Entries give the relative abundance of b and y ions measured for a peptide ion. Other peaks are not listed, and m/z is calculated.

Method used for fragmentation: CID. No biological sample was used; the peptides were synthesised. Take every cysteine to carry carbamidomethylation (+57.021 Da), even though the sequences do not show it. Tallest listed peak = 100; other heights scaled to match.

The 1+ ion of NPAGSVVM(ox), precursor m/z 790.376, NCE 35
• 265.122=10 <y2>
• 283.140=2 <b3>
• 340.162=5 <b4>
• 364.190=3 <y3>
• 427.194=10 <b5>
• 451.222=4 <y4>
• 508.244=100 <y5>
• 526.262=45 <b6>
• 579.281=19 <y6>
• 625.330=94 <b7>
• 676.333=28 <y7>

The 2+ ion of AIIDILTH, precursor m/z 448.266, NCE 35
• 185.128=31 <b2>
• 257.124=5 <y2>
• 298.213=9 <b3>
• 299.663=1 <y5++>
• 356.205=17 <y6++>
• 370.208=10 <y3>
• 412.747=2 <y7++>
• 413.239=5 <b4>
• 483.293=6 <y4>
• 526.324=7 <b5>
• 598.320=30 <y5>
• 639.408=5 <b6>
• 711.404=100 <y6>

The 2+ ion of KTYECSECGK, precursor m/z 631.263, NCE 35
• 204.134=6 <y2>
• 230.150=6 <b2>
• 341.647=3 <b5++>
• 364.165=24 <y3>
• 493.208=9 <y4>
• 516.692=15 <y8++>
• 522.256=12 <b4>
• 567.216=6 <y9++>
• 580.240=21 <y5>
• 740.270=36 <y6>
• 769.319=6 <b6>
• 869.313=30 <y7>
• 898.361=21 <b7>
• 1032.376=45 <y8>
• 1058.392=12 <b8>
• 1115.413=15 <b9>
• 1133.424=100 <y9>

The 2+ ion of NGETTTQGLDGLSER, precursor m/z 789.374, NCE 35
• 301.114=8 <b3>
• 304.162=3 <y2>
• 391.194=32 <y3>
• 402.162=6 <b4>
• 503.210=3 <b5>
• 504.278=6 <y4>
• 538.273=1 <y10++>
• 561.299=42 <y5>
• 588.796=1 <y11++>
• 604.257=3 <b6>
• 639.320=4 <y12++>
• 676.326=46 <y6>
• 703.842=4 <y13++>
• 732.316=18 <b7>
• 846.432=100 <y8>
• 902.421=8 <b9>
• 974.490=37 <y9>
• 1017.448=16 <b10>
• 1074.470=2 <b11>
• 1075.538=40 <y10>
• 1176.585=28 <y11>
• 1187.554=17 <b12>
• 1274.586=3 <b13>
• 1277.633=30 <y12>
• 1403.629=3 <b14>

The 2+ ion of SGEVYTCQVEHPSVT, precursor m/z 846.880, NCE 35
• 274.103=12 <b3>
• 373.172=16 <b4>
• 403.219=33 <y4>
• 528.743=2 <y9++>
• 536.235=21 <b5>
• 540.278=27 <y5>
• 579.266=2 <y10++>
• 637.283=13 <b6>
• 645.775=3 <b11++>
• 660.798=9 <y11++>
• 669.320=31 <y6>
• 694.301=3 <b12++>
• 710.332=10 <y12++>
• 737.817=30 <b13++>
• 768.389=44 <y7>
• 774.854=3 <y13++>
• 787.351=100 <b14++>
• 797.313=9 <b7>
• 803.364=2 <y14++>
• 896.447=19 <y8>
• 925.372=21 <b8>
• 1024.440=35 <b9>
• 1056.478=56 <y9>
• 1153.483=41 <b10>
• 1157.526=95 <y10>
• 1290.542=72 <b11>
• 1320.589=68 <y11>
• 1419.657=6 <y12>
• 1474.627=3 <b13>

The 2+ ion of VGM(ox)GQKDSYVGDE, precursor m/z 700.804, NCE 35
• 263.087=8 <y2>
• 304.133=2 <b3>
• 320.109=19 <y3>
• 419.177=25 <y4>
• 489.213=9 <b5>
• 491.719=10 <b9++>
• 520.730=1 <y9++>
• 541.253=19 <b10++>
• 549.241=4 <y10++>
• 569.763=4 <b11++>
• 582.241=9 <y5>
• 617.308=6 <b6>
• 622.759=5 <y11++>
• 627.277=100 <b12++>
• 651.269=10 <y12++>
• 669.273=14 <y6>
• 732.334=8 <b7>
• 784.300=2 <y7>
• 819.367=11 <b8>
• 912.395=13 <y8>
• 982.430=53 <b9>
• 1040.453=3 <y9>
• 1081.498=93 <b10>
• 1097.475=11 <y10>
• 1138.520=13 <b11>
• 1253.547=2 <b12>

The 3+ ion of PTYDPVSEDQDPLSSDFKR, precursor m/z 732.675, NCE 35
• 326.674=1 <y5++>
• 362.171=2 <b3>
• 370.190=1 <y6++>
• 426.732=1 <y7++>
• 450.282=5 <y3>
• 475.259=22 <y8++>
• 477.198=27 <b4>
• 532.772=2 <y9++>
• 565.309=2 <y4>
• 574.251=5 <b5>
• 596.801=7 <y10++>
• 652.341=6 <y5>
• 654.315=6 <y11++>
• 673.319=10 <b6>
• 718.836=6 <y12++>
• 739.373=12 <y6>
• 760.351=3 <b7>
• 762.352=12 <y13++>
• 811.886=4 <y14++>
• 852.457=5 <y7>
• 860.413=100 <y15++>
• 889.394=4 <b8>
• 917.926=24 <y16++>
• 949.510=24 <y8>
• 999.458=81 <y17++>
• 1004.421=6 <b9>
• 1011.452=2 <b18++>
• 1049.982=27 <y18++>
• 1064.537=3 <y9>
• 1132.479=2 <b10>
• 1192.596=2 <y10>
• 1247.506=15 <b11>
• 1307.623=2 <y11>

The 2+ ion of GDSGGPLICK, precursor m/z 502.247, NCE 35
• 147.113=6 <y1>
• 173.056=5 <b2>
• 260.088=7 <b3>
• 307.143=100 <y2>
• 315.686=10 <y5++>
• 317.109=5 <b4>
• 344.197=4 <y6++>
• 372.707=1 <y7++>
• 374.131=14 <b5>
• 416.223=82 <y8++>
• 420.228=27 <y3>
• 473.737=2 <y9++>
• 533.312=3 <y4>
• 584.267=12 <b7>
• 630.364=53 <y5>
• 687.386=36 <y6>
• 697.352=44 <b8>
• 744.407=27 <y7>
• 831.439=20 <y8>
• 857.382=25 <b9>

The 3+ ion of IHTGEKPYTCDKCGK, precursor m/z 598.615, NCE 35
• 251.150=29 <b2>
• 352.198=3 <b3>
• 364.165=3 <y3>
• 492.260=5 <y4>
• 538.262=2 <b5>
• 564.744=4 <y9++>
• 628.792=6 <y10++>
• 651.793=4 <b11++>
• 693.313=1 <y11++>
• 715.840=4 <b12++>
• 721.824=25 <y12++>
• 763.410=36 <b7>
• 767.317=3 <y6>
• 772.348=100 <y13++>
• 795.856=1 <b13++>
• 824.366=6 <b14++>
• 840.877=5 <y14++>
• 868.365=2 <y7>
• 1128.481=4 <y9>

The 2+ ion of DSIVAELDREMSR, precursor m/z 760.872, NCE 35
• 262.151=2 <y2>
• 316.150=4 <b3>
• 393.191=14 <y3>
• 397.185=4 <y6++>
• 415.219=5 <b4>
• 453.727=12 <y7++>
• 486.256=6 <b5>
• 500.259=9 <b9++>
• 518.248=2 <y8++>
• 522.234=11 <y4>
• 553.767=4 <y9++>
• 564.780=1 <b10++>
• 603.301=5 <y10++>
• 615.298=14 <b6>
• 630.300=11 <b11++>
• 659.843=6 <y11++>
• 673.816=6 <b12++>
• 678.335=28 <y5>
• 703.359=100 <y12++>
• 728.383=21 <b7>
• 793.362=2 <y6>
• 843.409=2 <b8>
• 906.446=1 <y7>
• 999.511=5 <b9>
• 1035.489=5 <y8>
• 1106.526=2 <y9>
• 1128.553=12 <b10>
• 1205.594=2 <y10>
• 1259.594=4 <b11>
• 1318.678=2 <y11>
• 1346.626=9 <b12>

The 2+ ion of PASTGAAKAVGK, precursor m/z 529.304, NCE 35
• 169.097=14 <b2>
• 204.134=33 <y2>
• 256.129=9 <b3>
• 303.203=12 <y3>
• 351.219=5 <y8++>
• 357.177=3 <b4>
• 374.240=14 <y4>
• 378.206=5 <b9++>
• 401.743=5 <y9++>
• 414.198=5 <b5>
• 427.740=24 <b10++>
• 445.259=100 <y10++>
• 456.251=3 <b11++>
• 480.777=41 <y11++>
• 485.235=41 <b6>
• 502.335=38 <y5>
• 556.273=12 <b7>
• 573.372=21 <y6>
• 644.409=16 <y7>
• 684.367=14 <b8>
• 701.430=76 <y8>
• 755.405=9 <b9>
• 802.478=21 <y9>
• 854.473=50 <b10>
• 889.510=59 <y10>
• 911.495=24 <b11>
• 960.547=16 <y11>

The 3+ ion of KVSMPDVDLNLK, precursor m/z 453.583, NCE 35
• 147.113=1 <y1>
• 228.171=5 <b2>
• 244.166=2 <y4++>
• 260.197=2 <y2>
• 301.679=9 <y5++>
• 315.203=3 <b3>
• 329.665=16 <b6++>
• 351.213=37 <y6++>
• 374.240=11 <y3>
• 379.199=45 <b7++>
• 436.713=22 <b8++>
• 446.243=10 <b4>
• 457.253=12 <y8++>
• 487.324=38 <y4>
• 493.255=5 <b9++>
• 522.773=2 <y9++>
• 543.296=1 <b5>
• 550.276=2 <b10++>
• 566.289=2 <y10++>
• 602.351=100 <y5>
• 606.818=3 <b11++>
• 615.824=2 <y11++>
• 658.323=60 <b6>
• 701.419=18 <y6>
• 757.391=4 <b7>
• 816.446=5 <y7>
• 913.499=1 <y8>